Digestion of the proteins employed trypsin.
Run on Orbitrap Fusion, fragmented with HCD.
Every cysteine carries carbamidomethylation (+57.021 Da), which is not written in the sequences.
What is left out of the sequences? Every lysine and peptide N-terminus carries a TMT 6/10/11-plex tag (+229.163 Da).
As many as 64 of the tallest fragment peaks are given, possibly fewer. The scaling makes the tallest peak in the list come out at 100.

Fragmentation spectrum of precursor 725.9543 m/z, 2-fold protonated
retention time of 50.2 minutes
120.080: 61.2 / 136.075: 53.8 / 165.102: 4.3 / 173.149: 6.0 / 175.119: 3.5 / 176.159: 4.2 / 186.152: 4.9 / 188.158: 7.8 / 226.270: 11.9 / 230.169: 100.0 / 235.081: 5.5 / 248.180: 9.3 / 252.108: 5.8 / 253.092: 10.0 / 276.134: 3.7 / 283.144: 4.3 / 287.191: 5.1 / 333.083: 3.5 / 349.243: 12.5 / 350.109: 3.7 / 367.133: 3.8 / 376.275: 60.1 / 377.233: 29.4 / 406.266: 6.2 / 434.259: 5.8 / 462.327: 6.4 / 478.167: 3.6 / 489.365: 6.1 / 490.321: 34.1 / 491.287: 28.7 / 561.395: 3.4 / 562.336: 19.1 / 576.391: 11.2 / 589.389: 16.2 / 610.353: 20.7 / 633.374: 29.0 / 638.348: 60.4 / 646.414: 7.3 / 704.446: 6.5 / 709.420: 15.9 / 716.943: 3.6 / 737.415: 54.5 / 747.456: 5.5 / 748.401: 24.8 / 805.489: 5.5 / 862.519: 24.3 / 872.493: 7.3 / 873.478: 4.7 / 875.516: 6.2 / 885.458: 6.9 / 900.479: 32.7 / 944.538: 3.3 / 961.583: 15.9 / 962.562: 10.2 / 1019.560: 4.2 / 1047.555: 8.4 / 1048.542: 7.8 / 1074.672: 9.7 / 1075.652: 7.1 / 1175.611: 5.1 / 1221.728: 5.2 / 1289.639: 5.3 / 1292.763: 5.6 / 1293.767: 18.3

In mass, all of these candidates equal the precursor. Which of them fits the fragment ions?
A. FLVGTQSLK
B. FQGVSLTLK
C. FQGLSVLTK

Which one? A, FLVGTQSLK. Number of matched b and y ions: 16 for A, 6 for B and 4 for C.

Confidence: very strong
Fragment matches: 120.080 -> immonium F, 230.169 -> whole tag, 349.243 -> a1, 376.275 -> y1, 377.233 -> b1, 462.327 -> a2, 489.365 -> y2, 490.321 -> b2, 561.395 -> a3, 576.391 -> y3, 589.389 -> b3, 646.414 -> b4, 704.446 -> y4, 716.943 -> parent-H2O++, 747.456 -> b5, 805.489 -> y5, 862.519 -> y6, 875.516 -> b6, 944.538 -> b7-H2O, 961.583 -> y7, 962.562 -> b7, 1074.672 -> y8, 1075.652 -> b8